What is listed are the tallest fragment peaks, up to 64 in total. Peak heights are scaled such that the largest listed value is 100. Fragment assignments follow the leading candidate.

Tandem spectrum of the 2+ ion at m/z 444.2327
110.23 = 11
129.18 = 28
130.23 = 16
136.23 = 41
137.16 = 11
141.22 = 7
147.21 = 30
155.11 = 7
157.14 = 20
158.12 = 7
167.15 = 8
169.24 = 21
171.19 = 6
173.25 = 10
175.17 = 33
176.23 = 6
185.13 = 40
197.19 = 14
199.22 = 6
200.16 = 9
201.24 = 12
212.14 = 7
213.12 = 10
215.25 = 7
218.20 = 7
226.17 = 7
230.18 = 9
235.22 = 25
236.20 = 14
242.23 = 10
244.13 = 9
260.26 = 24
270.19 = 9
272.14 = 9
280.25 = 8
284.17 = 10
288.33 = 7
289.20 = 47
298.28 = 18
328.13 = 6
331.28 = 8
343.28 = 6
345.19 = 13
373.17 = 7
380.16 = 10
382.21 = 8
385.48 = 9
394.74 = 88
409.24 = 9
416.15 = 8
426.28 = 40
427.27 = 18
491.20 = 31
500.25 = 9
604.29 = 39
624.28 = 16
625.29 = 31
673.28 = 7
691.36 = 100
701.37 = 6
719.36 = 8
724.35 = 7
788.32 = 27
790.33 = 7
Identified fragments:
ion	m/z
y1	175.17
y2	289.20
y4	491.20
y5	604.29
y6	691.36
y7	788.32
y7 2+	394.74
b2	197.19
b3	284.17
y1-H2O	157.14
y2-NH3	272.14
y6-H2O	673.28
a2	169.24
Proposed peptide: VPSLSDNR, probability 99%
PTMs: none
Elemental formula: C36H62N12O14
Monoisotopic mass: 886.4508 Da
Intensity explained: 41%
Backbone bonds with an ion: 6 of 7

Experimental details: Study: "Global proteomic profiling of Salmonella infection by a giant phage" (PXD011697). Source organism: Salmonella phage SPN3US. Proteolytic enzyme: trypsin. Mass spectrometer used: Orbitrap Fusion Lumos. Fragment m/z values are accurate only to about 0.5.